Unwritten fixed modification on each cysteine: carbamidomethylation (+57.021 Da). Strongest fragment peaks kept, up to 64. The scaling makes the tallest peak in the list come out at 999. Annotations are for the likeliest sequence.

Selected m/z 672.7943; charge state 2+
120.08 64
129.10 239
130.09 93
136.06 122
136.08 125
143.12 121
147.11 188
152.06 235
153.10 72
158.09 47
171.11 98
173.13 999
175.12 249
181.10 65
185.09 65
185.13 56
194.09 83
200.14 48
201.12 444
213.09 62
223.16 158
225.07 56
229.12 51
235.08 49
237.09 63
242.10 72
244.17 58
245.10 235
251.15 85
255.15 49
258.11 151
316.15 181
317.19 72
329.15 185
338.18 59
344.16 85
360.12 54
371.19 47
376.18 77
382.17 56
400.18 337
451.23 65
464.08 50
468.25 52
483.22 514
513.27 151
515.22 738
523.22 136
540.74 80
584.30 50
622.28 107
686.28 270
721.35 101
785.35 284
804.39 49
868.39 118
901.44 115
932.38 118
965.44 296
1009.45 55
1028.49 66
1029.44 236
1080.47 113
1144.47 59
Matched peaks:
y1 +K	147.11
y3 +ND	376.18
y4 +M[Oxidation]	523.22
y5 +Y	686.28
y6 +V	785.35
y7 +M[Oxidation]	932.38
y8 +P	1029.44
y8^2	515.22
y9 +D	1144.47
b2 +SL	201.12
b3 +D	316.15
y1-H2O	129.10
y1-NH3	130.09
y5-CH4SO	622.28
y6-CH4SO	721.35
y7-CH4SO	868.39
y8-CH4SO	965.44
y8-CH4SO^2	483.22
y9-CH4SO	1080.47
a2	173.13
internal-DP-CO	185.09
internal-DP	213.09
internal-LD	229.12
internal-PM[Oxidation]	245.10
internal-PM[Oxidation]V	344.16
internal-DPM[Oxidation]	360.12
Imm-Y	136.08
Candidate sequences:
1) SLDPM[Oxidation]VYM[Oxidation]NDK, 0.99
Mods: oxidation on M5 and oxidation on M8; Formula: C56H89N13O21S2; Calculated monoisotopic mass: 1343.5737 Da; Bonds covered: 8 of 10; Source protein: Protein-tyrosine kinase 2-beta (PTK2B, Q14289); Location: 828-838; Organism: Homo sapiens; Neutral mass: 1343.574 Da; Order not fixed by the main ion series: S1-L2, N9-D10

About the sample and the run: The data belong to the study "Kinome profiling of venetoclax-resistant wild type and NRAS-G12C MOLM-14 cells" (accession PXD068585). Sample from Homo sapiens. Experimental condition: strain: MOLM-14; material: cells; genotype: NRAS G12C; extract: multiplexed kinase inhibitor bead enrichment. Proteins were subjected to digestion with trypsin. Run on Q Exactive HF, fragmented with HCD.